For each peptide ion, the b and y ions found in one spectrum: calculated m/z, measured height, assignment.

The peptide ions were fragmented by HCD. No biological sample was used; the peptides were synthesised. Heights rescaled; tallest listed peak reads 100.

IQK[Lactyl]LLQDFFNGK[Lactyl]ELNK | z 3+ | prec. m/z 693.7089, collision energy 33
147.113 21 y1
242.150 21 b2
261.156 32 y2
334.721 3 b5 2+
352.203 3 y5 2+
374.240 44 y3
398.750 6 b6 2+
442.266 100 b3
456.263 4 b7 2+
503.282 28 y4
555.350 83 b4
668.434 40 b5
703.398 9 y5
760.420 62 y6
796.493 12 b6
874.463 90 y7
911.520 33 b7
1021.531 42 y8
1058.588 4 b8
1168.600 9 y9
1283.627 14 y10

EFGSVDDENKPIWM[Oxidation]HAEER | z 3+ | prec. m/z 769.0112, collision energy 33
175.119 43 y1
277.118 20 b2
304.162 29 y2
321.154 7 y5 2+
421.172 5 b4
433.204 15 y3
504.241 24 y4
544.253 8 y8 2+
592.779 31 y9 2+
641.300 55 y5
656.827 13 y10 2+
713.848 6 y11 2+
778.370 12 y12 2+
788.336 16 y6
835.883 18 y13 2+
893.397 42 y14 2+
942.931 17 y15 2+
974.415 28 y7
986.447 9 y16 2+
1014.958 26 y17 2+
1087.499 6 y8
1088.492 6 y18 2+
1184.552 100 y9
1312.647 8 y10

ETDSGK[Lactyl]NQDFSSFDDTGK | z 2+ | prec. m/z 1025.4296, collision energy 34
147.113 24 y1
204.134 88 y2
305.182 100 y3
420.209 56 y4
535.236 66 y5
682.304 59 y6
769.336 75 y7
856.368 98 y8
1003.437 66 y9
1118.464 45 y10
1360.565 45 y12

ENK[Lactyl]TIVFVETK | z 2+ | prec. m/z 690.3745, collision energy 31
147.113 30 y1
244.093 23 b2
248.160 56 y2
377.203 44 y3
444.209 26 b3
476.271 38 y4
545.257 4 b4
568.832 5 y9 2+
617.322 3 b10 2+
623.340 87 y5
625.853 1 y10 2+
722.408 100 y6
757.409 2 b6
835.492 54 y7
904.477 1 b7
936.540 74 y8
1136.656 15 y9

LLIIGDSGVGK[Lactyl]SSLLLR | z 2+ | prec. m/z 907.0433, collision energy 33
175.119 16 y1
227.175 88 b2
288.203 5 y2
340.259 30 b3
401.287 7 y3
453.344 2 b4
514.371 3 y4
601.403 4 y5
625.392 2 b6
688.435 17 y6
737.417 4 y14 2+
888.551 7 y7
945.573 53 y8
1044.641 11 y9
1101.663 24 y10
1188.695 37 y11
1303.722 20 y12
1360.743 100 y13
1473.827 40 y14
1586.911 6 y15

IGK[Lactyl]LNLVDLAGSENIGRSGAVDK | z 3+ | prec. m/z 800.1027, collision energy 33
147.113 29 y1
171.113 34 b2
371.229 100 b3
463.271 34 b8 2+
484.313 22 b4
489.267 61 y5
598.356 12 b5
844.434 39 y17 2+
955.521 50 b18 2+
1038.619 14 b9
1109.656 10 b10
1114.598 27 y21 2+

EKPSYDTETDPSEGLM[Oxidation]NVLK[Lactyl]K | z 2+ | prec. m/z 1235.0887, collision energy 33
147.113 28 y1
347.229 51 y2
355.198 14 b3
460.313 37 y3
673.424 19 y5
990.565 17 y8
1106.520 30 y19 2+
1166.485 33 b10
1303.693 100 y11
1418.720 22 y12

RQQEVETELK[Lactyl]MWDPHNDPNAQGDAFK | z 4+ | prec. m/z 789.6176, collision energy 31
147.113 14 y1
183.113 6 y3 2+
271.638 3 b4 2+
294.181 12 y2
365.218 15 y3
385.693 2 b6 2+
413.226 19 b3
474.233 8 y9 2+
500.738 4 b8 2+
509.227 1 y14 3+
537.267 11 y5
542.268 25 b4
588.768 7 y11 2+
641.337 10 b5
657.297 10 y12 2+
705.823 100 y13 2+
736.362 8 y7
763.337 22 y14 2+
770.379 56 b6
850.405 37 y8
856.377 24 y15 2+
871.427 15 b7
921.897 24 y16 2+
947.458 20 y9
990.468 8 b15 2+
1000.454 51 y25 3+
1000.469 51 b8
1021.955 16 y17 2+
1062.485 7 y10
1078.497 8 y18 2+
1113.553 23 b9
1176.528 10 y11
1313.670 9 b10
1410.640 6 y13
1711.746 1 y15

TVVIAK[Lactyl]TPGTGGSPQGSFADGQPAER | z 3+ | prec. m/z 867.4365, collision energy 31
175.119 74 y1
201.123 63 b2
300.192 64 b3
304.162 2 y2
413.276 7 b4
470.279 3 b9 2+
472.251 100 y4
484.313 13 b5
549.314 3 b11 2+
600.310 9 y5
657.331 47 y6
680.318 38 y13 2+
684.429 22 b6
772.358 25 y7
785.477 25 b7
843.396 9 y8
908.416 46 y19 2+
939.551 2 b9
972.489 12 b20 2+
990.464 31 y9
1077.496 25 y10
1134.517 22 y11
1154.642 2 b12
1359.629 22 y13
1503.682 5 y15

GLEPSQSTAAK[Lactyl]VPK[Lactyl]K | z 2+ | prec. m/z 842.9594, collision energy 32
147.113 22 y1
171.113 14 b2
300.155 8 b3
347.229 7 y2
443.274 1 y7 2+
444.282 100 y3
537.314 1 y9 2+
543.350 11 y4
601.343 1 y10 2+
612.299 3 b6
644.859 1 y11 2+
693.385 44 y12 2+
743.466 13 y5
800.378 2 b8
814.449 4 y14 2+
814.503 10 y6
885.540 11 y7
986.588 12 y8
1073.620 22 y9
1142.569 7 b11
1201.679 6 y10
1288.711 6 y11
1385.763 11 y12
1514.806 1 y13

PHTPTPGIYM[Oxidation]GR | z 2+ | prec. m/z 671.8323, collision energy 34
175.119 13 y1
232.140 1 y2
235.119 100 b2
336.167 8 b3
401.216 2 b8 2+
405.202 2 y7 2+
534.267 1 b5
542.239 2 y4
623.306 1 y11 2+
631.320 2 b6
712.345 1 y6
809.397 8 y7
910.445 2 y8
964.489 1 b9
1007.498 30 y9
1108.546 12 y10

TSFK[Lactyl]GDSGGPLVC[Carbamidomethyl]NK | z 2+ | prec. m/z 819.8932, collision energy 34
147.113 27 y1
189.087 45 b2
261.156 80 y2
336.155 10 b3
422.721 5 y8 2+
536.271 27 b4
593.293 4 b5
708.320 13 b6
787.413 100 y7
795.352 5 b7
844.435 75 y8
852.373 4 b8
909.395 10 b9
1103.515 71 y11
1119.532 10 b11
1218.600 8 b12

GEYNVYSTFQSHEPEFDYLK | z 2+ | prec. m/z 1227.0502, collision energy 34
147.113 31 y1
187.071 30 b2
260.197 20 y2
350.135 30 b3
423.260 29 y3
464.178 30 b4
538.287 17 y4
563.246 27 b5
685.356 23 y5
911.451 100 y7
945.931 9 y15 2+
1040.494 14 y8
1177.552 16 y9
1264.584 20 y10
1542.650 10 b13
1640.759 9 y13